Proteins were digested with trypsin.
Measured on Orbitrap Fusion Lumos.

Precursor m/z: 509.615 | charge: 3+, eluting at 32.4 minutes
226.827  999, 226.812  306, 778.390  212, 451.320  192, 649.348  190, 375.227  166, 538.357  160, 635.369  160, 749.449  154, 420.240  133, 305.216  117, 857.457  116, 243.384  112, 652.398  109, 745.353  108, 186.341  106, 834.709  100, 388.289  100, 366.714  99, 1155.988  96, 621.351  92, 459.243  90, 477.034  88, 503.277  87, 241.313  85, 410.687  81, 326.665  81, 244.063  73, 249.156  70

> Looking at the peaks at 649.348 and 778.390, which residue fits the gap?
That is a gap of 129.042, so it matches glutamate (E) (residue mass 129.043).

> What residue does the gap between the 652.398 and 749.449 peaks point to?
The separation is 97.051, consistent with proline (P) at residue mass 97.053.

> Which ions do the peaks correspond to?
451.320 y1; 538.357 y2; 652.398 y3; 749.449 y4; 375.227 y4^2; 420.240 b1; 649.348 b3; 778.390 b4; 635.369 y3-NH3; 366.714 y4-NH3^2; 503.277 b2-H2O; 621.351 a3; 305.216 intact tag

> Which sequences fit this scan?
[TMTpro]-DTQEPNSK[TMTpro] (99%)